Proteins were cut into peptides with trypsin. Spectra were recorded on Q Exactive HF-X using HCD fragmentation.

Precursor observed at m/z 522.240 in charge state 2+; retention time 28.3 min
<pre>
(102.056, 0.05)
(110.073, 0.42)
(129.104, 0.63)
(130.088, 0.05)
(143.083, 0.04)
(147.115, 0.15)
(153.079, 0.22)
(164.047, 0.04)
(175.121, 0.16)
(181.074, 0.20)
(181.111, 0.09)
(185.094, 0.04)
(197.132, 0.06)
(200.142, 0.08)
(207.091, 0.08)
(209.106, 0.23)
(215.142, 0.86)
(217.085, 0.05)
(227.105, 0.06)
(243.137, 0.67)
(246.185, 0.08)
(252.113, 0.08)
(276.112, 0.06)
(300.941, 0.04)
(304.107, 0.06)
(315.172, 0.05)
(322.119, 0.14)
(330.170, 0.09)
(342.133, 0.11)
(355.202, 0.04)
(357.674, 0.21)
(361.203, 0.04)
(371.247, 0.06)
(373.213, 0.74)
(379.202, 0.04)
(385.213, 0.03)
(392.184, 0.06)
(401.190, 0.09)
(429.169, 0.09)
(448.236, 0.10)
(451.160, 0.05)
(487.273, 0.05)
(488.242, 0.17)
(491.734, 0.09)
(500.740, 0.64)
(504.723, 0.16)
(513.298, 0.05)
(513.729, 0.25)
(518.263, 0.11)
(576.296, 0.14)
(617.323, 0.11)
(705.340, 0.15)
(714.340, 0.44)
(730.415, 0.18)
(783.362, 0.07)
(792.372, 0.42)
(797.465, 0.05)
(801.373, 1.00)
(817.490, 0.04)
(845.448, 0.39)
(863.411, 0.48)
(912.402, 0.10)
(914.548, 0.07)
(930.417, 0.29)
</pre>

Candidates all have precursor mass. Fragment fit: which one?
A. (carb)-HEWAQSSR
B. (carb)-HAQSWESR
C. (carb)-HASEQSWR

The answer is C.

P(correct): 90%
Peaks accounted for:
175.121 y1
361.203 y2
448.236 y3
576.296 y4
705.340 y5
792.372 y6
863.411 y7
181.074 b1
252.113 b2
153.079 a1
513.729 p-NH3 2+
102.056 E immonium
110.073 H immonium